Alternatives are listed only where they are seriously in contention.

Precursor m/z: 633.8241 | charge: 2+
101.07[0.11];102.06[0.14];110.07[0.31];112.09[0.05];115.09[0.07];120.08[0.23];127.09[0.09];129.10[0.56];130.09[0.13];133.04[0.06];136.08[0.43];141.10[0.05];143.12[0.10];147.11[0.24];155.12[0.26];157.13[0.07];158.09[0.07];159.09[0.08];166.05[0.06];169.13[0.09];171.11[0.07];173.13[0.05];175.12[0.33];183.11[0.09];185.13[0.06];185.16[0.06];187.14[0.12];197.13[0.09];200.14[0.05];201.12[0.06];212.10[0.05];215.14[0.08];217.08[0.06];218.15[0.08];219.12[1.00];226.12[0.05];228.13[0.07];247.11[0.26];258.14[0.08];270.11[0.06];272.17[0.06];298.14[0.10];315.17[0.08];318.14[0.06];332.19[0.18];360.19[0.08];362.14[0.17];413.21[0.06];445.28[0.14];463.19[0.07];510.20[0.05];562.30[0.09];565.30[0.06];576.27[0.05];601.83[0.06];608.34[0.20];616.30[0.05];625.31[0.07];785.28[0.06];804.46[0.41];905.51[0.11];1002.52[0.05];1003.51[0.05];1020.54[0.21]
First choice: M[+15.9949]VDTPVYLNAK
Assignment confidence: 0.99
Modified residues: oxidation on M1
Calculated monoisotopic mass: 1265.6326 Da
Precursor error: +0.8 ppm
Share of listed intensity explained: 62%
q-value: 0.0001
From protein: Citrate lyase (Moth_0400, Q2RLF5)
Position in protein: 269-279
Measured neutral mass: 1265.634 Da
Residues whose order the peaks leave open: M1-V2, P5-V6
Annotated peaks: 129.10 (y1-H2O), 130.09 (y1-NH3), 136.08 (imm. Y), 147.11 (y1), 169.13 (internal PV-CO), 183.11 (b2-CH4SO), 197.13 (internal PV), 200.14 (y2-H2O), 201.12 (y2-NH3), 217.08 (internal DT), 218.15 (y2), 219.12 (a2), 228.13 (internal LN), 247.11 (b2), 298.14 (b3-CH4SO), 315.17 (y3-NH3), 332.19 (y3), 360.19 (internal PVY), 362.14 (b3), 413.21 (internal VDTP), 445.28 (y4), 463.19 (b4), 601.83 (p-CH4SO++), 608.34 (y5), 625.31 (p-NH3++), 804.46 (y7), 905.51 (y8), 1002.52 (y9-H2O), 1003.51 (y9-NH3), 1020.54 (y9)

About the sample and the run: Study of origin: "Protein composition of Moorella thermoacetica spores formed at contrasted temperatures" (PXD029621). In terms of species, the sample is from Moorella thermoacetica ATCC 39073. The digestion used trypsin. For these measurements the instrument was Exactive Plus and fragmentation was done by HCD.